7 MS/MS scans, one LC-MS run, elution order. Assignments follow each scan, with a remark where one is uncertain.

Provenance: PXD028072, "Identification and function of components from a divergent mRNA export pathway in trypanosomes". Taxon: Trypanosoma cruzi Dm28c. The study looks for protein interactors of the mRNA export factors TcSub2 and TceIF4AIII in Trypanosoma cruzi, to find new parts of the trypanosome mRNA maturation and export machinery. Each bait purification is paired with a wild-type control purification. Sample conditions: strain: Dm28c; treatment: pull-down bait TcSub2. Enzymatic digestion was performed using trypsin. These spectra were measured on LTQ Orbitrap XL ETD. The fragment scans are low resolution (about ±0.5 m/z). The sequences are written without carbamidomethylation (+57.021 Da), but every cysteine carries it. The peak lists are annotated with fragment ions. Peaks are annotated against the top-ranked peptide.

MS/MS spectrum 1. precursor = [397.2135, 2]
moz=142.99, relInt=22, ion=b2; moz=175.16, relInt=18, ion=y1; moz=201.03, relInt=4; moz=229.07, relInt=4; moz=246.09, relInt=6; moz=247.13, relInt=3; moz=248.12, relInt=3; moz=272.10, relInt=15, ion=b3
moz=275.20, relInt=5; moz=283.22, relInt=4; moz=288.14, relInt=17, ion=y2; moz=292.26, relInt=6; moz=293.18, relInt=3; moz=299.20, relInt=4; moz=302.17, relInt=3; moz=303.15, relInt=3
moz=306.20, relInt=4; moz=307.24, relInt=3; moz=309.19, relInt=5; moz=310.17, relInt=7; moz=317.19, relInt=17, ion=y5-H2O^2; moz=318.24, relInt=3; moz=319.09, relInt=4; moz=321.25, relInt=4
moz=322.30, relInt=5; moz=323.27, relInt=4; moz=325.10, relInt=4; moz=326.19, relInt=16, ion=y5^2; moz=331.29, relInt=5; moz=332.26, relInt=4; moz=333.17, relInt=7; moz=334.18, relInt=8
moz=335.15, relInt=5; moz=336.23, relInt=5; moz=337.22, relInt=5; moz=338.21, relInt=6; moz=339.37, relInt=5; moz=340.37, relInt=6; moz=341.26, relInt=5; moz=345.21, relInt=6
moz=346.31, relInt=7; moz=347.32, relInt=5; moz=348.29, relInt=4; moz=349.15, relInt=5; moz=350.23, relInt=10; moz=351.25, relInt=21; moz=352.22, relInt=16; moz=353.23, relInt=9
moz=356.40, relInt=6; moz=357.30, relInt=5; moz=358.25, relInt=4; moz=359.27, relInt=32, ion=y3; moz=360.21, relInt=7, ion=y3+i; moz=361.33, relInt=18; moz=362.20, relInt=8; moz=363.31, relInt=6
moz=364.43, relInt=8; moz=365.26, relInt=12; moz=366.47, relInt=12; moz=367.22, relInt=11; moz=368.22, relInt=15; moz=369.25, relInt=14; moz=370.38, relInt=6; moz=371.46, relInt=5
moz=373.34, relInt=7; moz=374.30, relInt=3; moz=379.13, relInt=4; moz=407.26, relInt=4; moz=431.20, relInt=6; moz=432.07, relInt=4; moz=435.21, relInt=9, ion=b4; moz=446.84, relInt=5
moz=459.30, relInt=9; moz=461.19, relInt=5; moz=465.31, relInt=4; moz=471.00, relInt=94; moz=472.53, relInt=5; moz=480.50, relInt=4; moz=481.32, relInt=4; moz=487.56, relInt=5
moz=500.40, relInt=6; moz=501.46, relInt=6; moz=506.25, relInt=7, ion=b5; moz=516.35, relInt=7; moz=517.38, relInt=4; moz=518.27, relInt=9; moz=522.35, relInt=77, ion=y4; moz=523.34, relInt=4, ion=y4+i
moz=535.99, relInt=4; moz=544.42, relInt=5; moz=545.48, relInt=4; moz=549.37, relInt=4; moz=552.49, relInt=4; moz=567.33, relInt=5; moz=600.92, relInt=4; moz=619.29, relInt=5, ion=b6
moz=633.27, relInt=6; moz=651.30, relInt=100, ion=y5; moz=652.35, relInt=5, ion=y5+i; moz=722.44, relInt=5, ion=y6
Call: AAEYALR [fairly high]
Intensity explained: 38%; From protein: Transmembrane protein, conserved (TCDM_00956, V5BVE6); Position in protein: 953-959; Taxon: Trypanosoma cruzi; Measured neutral mass: 792.412 Da; Order taken from the database: none

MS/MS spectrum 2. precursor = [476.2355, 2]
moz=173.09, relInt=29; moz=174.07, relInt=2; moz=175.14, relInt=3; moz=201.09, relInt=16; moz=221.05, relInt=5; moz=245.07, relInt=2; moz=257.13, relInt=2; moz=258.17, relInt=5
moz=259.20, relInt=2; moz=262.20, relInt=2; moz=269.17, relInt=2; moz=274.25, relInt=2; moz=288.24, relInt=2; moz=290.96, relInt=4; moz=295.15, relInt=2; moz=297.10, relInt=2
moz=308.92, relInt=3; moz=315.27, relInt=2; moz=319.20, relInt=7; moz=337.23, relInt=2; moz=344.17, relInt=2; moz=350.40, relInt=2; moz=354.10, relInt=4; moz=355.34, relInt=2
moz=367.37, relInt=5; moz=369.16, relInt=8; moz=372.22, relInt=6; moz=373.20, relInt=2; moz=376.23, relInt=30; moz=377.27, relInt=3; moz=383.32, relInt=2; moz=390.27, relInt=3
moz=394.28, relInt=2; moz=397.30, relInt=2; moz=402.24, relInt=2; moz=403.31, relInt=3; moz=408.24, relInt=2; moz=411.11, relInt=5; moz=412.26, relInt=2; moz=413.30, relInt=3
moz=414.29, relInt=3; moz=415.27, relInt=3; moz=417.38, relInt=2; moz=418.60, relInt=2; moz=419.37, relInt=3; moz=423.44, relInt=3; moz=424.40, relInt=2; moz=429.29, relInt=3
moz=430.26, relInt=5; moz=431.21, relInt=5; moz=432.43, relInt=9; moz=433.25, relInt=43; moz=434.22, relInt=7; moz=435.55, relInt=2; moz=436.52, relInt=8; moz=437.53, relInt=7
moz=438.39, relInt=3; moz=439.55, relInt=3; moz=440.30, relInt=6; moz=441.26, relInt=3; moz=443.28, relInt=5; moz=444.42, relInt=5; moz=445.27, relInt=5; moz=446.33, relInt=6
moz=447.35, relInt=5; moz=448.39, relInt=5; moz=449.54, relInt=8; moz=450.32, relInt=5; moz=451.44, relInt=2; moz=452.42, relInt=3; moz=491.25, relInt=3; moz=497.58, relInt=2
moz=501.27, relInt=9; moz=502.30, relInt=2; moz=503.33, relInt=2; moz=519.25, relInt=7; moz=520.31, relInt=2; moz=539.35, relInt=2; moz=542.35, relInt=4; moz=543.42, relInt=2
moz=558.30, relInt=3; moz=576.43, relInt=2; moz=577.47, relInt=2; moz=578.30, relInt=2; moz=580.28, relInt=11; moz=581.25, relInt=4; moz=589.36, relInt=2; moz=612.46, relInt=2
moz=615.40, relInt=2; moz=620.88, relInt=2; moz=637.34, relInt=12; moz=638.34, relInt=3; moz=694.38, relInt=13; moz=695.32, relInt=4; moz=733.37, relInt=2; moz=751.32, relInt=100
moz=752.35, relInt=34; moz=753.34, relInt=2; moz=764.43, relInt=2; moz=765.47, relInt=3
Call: no reliable match
Measured neutral mass: 950.456 Da

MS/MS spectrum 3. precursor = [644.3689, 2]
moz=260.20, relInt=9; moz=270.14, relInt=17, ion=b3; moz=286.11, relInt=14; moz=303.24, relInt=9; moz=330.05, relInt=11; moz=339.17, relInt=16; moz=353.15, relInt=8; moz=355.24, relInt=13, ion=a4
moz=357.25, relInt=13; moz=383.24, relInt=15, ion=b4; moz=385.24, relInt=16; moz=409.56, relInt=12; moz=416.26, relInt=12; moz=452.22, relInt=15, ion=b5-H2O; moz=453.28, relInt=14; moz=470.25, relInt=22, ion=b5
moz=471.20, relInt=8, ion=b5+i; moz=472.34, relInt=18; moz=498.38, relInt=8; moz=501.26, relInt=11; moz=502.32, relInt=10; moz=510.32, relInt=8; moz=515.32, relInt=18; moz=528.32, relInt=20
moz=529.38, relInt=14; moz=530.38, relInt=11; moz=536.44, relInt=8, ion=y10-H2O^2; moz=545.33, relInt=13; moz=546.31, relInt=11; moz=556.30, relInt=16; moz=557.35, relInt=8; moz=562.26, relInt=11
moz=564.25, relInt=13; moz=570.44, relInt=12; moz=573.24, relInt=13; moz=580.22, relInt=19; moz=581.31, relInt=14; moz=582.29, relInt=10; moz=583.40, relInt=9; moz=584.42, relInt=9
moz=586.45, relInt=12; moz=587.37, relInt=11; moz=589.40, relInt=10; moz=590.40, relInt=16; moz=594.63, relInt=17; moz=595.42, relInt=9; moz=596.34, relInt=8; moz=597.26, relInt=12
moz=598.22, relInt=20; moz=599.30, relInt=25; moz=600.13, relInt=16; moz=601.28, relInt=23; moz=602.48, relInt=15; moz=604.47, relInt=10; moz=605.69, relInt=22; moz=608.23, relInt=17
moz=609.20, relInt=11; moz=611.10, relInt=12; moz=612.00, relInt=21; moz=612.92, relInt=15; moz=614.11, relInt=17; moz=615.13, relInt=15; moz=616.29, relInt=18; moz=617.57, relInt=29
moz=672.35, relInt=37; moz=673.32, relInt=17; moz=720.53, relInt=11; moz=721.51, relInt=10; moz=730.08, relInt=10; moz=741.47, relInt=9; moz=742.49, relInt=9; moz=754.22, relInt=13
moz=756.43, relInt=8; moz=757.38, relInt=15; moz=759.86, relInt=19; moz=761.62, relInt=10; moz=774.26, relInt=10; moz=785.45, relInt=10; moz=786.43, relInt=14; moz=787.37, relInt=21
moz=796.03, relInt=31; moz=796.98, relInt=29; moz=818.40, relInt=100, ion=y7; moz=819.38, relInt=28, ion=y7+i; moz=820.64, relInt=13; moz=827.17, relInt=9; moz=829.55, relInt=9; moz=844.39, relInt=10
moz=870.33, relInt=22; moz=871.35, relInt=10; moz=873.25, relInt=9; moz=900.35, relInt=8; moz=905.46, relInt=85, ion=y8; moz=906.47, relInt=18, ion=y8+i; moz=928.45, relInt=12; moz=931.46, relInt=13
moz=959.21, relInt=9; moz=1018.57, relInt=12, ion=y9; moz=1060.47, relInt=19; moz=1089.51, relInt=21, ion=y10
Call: VVAISPPYSQVK [fairly high]
Intensity explained: 23%; From protein: Uncharacterized protein (TCDM_04320, V5B1R9); Position in protein: 837-848; Taxon: Trypanosoma cruzi; Measured neutral mass: 1286.723 Da; Order taken from the database: P6-K12

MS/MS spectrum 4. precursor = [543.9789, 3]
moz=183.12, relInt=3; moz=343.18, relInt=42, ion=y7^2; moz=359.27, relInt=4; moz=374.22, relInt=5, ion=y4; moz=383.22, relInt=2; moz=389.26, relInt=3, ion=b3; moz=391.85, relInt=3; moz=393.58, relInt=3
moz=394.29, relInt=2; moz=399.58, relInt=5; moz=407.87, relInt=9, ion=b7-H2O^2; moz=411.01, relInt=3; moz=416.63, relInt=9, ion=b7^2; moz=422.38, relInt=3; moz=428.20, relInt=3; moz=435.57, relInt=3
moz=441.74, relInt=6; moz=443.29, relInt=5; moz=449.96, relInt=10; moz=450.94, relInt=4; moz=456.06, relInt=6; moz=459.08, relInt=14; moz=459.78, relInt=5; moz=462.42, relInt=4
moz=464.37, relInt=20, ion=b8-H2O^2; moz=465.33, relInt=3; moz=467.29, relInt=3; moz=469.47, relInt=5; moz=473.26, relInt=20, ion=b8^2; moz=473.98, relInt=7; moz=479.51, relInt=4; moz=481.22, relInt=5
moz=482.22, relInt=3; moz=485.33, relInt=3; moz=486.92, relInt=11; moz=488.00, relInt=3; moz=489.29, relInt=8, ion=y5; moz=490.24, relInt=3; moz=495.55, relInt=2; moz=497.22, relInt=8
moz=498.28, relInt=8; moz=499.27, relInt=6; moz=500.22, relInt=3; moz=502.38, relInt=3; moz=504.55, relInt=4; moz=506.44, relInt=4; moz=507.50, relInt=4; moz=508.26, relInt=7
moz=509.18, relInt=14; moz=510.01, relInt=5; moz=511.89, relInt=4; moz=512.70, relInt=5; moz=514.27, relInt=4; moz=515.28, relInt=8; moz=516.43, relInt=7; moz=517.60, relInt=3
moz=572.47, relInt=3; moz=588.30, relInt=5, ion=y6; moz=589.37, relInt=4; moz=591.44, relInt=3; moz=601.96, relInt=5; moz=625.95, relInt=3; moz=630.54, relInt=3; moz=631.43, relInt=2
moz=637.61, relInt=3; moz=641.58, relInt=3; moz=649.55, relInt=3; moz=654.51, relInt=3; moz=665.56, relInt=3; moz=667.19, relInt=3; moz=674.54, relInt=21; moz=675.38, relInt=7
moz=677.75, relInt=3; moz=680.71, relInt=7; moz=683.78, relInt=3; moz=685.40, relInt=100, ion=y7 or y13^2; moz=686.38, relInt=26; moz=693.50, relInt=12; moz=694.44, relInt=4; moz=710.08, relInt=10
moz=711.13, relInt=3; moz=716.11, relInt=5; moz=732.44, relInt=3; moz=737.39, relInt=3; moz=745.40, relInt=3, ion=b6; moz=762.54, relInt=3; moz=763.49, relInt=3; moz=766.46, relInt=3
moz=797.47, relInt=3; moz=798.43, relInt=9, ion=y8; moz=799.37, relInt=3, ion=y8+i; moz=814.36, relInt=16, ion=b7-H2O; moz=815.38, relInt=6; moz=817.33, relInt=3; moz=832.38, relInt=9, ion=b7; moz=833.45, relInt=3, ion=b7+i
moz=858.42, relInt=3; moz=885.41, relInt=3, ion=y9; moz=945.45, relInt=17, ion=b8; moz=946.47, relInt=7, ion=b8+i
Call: FLKENLSLPVDGLGK [fairly high]
Intensity explained: 42%; From protein: T-complex protein 1 subunit alpha (TCDM_02683, V5B5Q0); Position in protein: 135-149; Taxon: Trypanosoma cruzi; Measured neutral mass: 1628.915 Da; Order taken from the database: F1-K3, E4-L6, G12-K15

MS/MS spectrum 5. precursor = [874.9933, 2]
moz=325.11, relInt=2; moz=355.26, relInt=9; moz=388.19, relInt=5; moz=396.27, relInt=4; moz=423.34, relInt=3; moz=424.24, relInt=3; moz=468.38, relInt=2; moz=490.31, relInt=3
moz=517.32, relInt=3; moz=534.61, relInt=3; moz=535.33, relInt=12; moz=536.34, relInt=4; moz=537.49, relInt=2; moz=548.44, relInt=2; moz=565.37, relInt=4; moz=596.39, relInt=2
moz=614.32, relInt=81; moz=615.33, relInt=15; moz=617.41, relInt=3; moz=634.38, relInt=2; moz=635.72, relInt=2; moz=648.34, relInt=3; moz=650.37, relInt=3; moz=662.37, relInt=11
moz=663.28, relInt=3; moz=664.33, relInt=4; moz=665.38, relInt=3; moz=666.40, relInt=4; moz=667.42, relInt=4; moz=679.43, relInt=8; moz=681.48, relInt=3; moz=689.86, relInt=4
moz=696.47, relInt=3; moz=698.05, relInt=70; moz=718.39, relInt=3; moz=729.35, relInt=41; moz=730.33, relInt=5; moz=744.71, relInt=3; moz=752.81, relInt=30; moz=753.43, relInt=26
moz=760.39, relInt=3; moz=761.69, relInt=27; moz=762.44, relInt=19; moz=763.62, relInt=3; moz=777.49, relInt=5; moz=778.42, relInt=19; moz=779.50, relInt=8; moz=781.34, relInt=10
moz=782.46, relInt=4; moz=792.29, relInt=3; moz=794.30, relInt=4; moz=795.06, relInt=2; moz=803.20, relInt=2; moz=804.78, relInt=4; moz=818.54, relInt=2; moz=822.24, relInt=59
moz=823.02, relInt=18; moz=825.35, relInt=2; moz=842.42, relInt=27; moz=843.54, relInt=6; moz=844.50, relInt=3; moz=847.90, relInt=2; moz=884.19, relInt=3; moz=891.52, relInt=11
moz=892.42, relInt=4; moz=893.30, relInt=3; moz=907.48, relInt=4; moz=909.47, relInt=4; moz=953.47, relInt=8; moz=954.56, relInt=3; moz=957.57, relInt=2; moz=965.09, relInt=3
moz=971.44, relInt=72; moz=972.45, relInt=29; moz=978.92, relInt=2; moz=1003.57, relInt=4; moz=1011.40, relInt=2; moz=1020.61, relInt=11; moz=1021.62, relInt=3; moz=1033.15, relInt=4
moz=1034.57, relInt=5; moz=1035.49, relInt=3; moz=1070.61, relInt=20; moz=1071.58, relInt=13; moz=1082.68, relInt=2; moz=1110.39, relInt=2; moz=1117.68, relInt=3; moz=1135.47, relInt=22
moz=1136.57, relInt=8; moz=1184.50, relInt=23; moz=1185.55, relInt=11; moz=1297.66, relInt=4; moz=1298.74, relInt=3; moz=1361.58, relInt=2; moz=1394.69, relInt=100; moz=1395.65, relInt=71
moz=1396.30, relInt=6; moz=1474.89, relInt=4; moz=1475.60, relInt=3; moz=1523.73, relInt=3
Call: unassigned
Measured neutral mass: 1747.972 Da

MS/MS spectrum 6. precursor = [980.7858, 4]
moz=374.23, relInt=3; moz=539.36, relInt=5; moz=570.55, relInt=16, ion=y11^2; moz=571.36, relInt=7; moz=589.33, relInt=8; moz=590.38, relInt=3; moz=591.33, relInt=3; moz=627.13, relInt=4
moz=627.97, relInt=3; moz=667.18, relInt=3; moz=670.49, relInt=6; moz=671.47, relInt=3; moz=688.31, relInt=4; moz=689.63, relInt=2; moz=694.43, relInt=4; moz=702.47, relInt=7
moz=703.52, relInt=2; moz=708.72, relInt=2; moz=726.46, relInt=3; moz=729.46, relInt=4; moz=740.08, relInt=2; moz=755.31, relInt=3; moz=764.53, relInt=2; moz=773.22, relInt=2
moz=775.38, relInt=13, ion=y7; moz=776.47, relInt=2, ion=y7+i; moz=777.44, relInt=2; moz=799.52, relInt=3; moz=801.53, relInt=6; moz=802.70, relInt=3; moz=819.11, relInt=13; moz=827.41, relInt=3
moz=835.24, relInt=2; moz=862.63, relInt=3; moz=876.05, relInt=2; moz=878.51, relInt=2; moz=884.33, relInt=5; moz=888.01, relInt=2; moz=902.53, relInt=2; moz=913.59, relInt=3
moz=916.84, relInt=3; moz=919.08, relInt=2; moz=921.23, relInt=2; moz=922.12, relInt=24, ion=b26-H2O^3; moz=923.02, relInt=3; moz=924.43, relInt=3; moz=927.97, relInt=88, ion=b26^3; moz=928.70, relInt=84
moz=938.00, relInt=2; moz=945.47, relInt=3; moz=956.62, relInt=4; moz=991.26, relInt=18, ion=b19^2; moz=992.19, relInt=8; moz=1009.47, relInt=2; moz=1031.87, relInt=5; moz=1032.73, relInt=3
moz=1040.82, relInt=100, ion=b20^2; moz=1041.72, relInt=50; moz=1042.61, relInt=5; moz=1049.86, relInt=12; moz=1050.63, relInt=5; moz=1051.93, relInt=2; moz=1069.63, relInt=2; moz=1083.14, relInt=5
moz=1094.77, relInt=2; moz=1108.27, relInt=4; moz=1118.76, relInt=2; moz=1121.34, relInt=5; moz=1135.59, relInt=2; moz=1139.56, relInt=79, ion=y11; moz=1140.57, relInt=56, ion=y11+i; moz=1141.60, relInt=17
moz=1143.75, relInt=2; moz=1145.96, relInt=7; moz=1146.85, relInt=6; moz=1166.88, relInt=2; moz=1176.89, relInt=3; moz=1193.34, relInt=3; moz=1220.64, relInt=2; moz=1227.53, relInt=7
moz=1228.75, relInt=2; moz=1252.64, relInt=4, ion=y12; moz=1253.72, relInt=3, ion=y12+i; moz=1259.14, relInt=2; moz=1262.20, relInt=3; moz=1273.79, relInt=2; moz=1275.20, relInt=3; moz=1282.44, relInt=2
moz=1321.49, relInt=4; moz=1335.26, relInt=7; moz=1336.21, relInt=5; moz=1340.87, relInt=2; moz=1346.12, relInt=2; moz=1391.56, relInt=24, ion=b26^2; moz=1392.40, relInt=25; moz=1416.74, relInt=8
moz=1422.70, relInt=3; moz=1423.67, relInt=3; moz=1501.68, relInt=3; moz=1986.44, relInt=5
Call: HPLVVPYVPVVGGHSDITIVPLYSQIPGPLPDESSLK [fairly high]
Intensity explained: 47%; From protein: malate dehydrogenase (C4B63_4g486, A0A2V2VYM0); Position in protein: 172-208; Taxon: Trypanosoma cruzi; Measured neutral mass: 3919.114 Da; Order taken from the database: H1-I19, P21-Q25, P27-L30, P31-K37

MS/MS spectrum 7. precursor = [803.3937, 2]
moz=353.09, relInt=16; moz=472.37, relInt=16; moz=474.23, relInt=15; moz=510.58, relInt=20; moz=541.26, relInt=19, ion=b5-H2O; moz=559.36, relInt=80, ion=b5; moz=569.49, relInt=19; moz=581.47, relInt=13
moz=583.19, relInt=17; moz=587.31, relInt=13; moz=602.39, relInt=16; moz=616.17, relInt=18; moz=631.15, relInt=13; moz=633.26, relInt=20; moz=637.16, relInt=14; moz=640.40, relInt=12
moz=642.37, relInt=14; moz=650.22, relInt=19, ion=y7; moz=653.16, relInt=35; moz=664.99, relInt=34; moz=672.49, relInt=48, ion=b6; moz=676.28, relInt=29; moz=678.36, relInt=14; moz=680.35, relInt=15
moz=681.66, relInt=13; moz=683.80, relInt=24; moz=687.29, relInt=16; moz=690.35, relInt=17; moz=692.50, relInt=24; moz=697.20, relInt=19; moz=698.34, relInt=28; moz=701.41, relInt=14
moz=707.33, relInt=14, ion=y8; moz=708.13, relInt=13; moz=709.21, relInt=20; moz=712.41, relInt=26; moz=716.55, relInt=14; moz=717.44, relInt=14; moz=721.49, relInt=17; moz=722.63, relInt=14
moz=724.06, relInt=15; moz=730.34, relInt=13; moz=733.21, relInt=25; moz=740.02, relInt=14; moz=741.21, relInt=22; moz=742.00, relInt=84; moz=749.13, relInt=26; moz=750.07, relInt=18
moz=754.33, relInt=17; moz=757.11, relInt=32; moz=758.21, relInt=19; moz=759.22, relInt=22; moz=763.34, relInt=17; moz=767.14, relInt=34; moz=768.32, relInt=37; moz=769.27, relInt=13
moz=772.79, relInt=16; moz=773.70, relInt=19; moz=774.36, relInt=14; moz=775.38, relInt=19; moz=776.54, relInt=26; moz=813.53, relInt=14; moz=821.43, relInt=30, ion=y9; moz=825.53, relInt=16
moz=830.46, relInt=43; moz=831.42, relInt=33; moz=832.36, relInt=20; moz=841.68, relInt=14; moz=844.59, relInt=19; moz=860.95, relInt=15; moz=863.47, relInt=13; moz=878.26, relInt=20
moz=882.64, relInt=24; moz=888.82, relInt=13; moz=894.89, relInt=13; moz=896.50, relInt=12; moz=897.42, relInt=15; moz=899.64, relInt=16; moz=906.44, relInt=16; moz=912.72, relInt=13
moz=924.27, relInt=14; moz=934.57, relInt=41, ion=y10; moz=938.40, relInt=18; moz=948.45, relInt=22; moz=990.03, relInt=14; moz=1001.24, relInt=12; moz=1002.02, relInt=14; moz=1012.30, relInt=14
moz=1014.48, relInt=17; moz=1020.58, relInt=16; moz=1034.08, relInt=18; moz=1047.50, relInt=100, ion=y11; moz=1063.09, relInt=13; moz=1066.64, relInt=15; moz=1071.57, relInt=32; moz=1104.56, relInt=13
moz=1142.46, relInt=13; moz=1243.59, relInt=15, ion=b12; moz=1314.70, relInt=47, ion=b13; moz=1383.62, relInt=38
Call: DLCAVLLNGGETASVS [fairly high]
Intensity explained: 19%; From protein: R3H domain-containing protein (TCDM_06409, V5BGS0); Position in protein: 530-545; Taxon: Trypanosoma cruzi; Measured neutral mass: 1604.773 Da; Order taken from the database: D1-V5, G10-T12, S14-S16